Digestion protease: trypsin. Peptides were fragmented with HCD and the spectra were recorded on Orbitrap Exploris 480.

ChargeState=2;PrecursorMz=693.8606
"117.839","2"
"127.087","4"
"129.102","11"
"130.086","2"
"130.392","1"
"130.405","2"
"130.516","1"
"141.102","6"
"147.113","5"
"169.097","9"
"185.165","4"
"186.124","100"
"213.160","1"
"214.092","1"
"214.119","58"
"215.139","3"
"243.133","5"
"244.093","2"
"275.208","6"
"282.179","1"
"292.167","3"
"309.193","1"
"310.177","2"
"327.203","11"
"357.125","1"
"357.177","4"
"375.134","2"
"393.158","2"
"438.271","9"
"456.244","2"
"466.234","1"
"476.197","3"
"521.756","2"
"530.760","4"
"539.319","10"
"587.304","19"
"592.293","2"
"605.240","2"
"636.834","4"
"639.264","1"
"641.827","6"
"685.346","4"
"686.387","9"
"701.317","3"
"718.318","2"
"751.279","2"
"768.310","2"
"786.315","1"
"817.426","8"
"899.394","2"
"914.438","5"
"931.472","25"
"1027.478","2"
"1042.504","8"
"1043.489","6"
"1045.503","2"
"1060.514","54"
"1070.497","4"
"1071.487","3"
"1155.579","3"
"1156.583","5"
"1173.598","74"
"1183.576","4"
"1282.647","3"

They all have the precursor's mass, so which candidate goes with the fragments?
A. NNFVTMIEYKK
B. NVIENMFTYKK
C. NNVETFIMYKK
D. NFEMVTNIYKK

NVIENMFTYKK, listed as B. b and y ions that find a matching peak: 4 for A, 16 for B, 4 for C and 4 for D.

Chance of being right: 99%
Interpreted peaks:
  129.102 y1-H2O
  130.086 y1-NH3
  147.113 y1
  185.165 int VI-CO
  186.124 a2
  213.160 int VI
  214.119 b2
  215.139 int IE-CO
  243.133 int IE
  244.093 int EN
  275.208 y2
  292.167 int YK
  309.193 b3-H2O
  310.177 b3-NH3
  327.203 b3
  357.125 int ENM-H2O
  357.177 int IEN
  375.134 int ENM
  393.158 int NMF
  438.271 y3
  456.244 b4
  466.234 y7++
  521.756 y8-H2O++
  530.760 y8++
  539.319 y4
  587.304 y9++
  636.834 y10++
  685.346 prec-NH3++
  686.387 y5
  817.426 y6
  914.438 y7-NH3
  931.472 y7
  1042.504 y8-H2O
  1043.489 y8-NH3
  1060.514 y8
  1155.579 y9-H2O
  1173.598 y9